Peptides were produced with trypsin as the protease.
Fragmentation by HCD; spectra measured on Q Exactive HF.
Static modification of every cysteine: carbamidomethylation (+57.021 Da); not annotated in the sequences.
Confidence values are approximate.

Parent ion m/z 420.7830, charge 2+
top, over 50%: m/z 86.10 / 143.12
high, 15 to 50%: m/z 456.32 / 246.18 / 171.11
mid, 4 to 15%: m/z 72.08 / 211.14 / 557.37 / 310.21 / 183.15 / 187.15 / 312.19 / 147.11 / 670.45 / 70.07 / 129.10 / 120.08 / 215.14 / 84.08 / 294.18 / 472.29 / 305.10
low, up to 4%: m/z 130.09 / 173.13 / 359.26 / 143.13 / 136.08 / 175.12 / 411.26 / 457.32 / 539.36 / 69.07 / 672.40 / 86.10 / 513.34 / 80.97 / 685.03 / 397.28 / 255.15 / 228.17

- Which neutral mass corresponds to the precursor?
  The neutral mass is 839.551 Da, from (m/z − 1.00728) × 2.

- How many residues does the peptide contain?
  Its length is 8 residues.

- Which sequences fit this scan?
  GLITPIVK
Posterior probability: 0.99
Also possible: nothing close

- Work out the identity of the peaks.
  70.07 (Imm-P), 72.08 (Imm-V), 84.08 (Imm-K-NH3), 86.10 (Imm-L/I), 129.10 (y1-H2O), 130.09 (y1-NH3), 143.12 (a2), 147.11 (y1), 171.11 (b2), 183.15 (int(PI-CO)), 187.15 (int(IT-CO)), 211.14 (int(PI)), 215.14 (int(IT)), 228.17 (y2-H2O), 246.18 (y2), 294.18 (int(ITP-H2O)), 310.21 (int(PIV)), 312.19 (int(ITP)), 359.26 (y3), 411.26 (int(TPIV)), 456.32 (y4), 539.36 (y5-H2O), 557.37 (y5), 670.45 (y6)

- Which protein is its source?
  Acetyltransferase component of pyruvate dehydrogenase complex (SMACR_09047, A0A8S8ZK53), residues 329 to 336.

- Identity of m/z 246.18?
  What appears at m/z 246.18 is y2, namely the last 2 residues (VK), charge 1+.